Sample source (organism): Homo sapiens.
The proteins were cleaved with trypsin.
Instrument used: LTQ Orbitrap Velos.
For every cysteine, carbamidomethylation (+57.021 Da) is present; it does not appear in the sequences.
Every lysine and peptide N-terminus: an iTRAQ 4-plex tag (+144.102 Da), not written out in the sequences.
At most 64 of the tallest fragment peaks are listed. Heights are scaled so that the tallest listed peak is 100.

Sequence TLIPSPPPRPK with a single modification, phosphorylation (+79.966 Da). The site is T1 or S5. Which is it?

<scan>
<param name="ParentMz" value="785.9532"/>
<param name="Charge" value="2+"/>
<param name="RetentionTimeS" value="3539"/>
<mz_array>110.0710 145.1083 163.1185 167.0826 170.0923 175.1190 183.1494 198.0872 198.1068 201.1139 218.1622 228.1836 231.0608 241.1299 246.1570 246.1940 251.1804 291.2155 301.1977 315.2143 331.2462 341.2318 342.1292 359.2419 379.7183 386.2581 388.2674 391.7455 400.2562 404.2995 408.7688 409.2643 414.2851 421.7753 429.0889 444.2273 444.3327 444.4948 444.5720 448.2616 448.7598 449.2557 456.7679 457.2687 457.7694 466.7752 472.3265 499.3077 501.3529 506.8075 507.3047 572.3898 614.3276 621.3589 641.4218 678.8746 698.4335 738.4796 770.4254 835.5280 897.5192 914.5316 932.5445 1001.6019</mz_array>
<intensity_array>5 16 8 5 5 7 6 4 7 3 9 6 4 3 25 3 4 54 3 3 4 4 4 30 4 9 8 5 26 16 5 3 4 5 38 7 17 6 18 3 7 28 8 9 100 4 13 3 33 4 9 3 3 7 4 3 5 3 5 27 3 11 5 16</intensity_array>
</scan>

The answer is S5, corresponding to TLIPS[Phospho]PPPRPK. On the basis of b1 at 246.1570, b2 at 359.2419 and b3 at 472.3265, the site that fits is S5, not T1.

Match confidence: 99%
Fragment ions:
y1: 291.2155
y2: 388.2674
y4: 641.4218
y5: 738.4796
y6: 835.5280
b1: 246.1570
b2: 359.2419
b3: 472.3265
y8-H3PO4: 1001.6019
b2-H2O: 341.2318
a1: 218.1622
a2: 331.2462
a3: 444.3327
internal PPPR: 448.2616
whole tag: 145.1083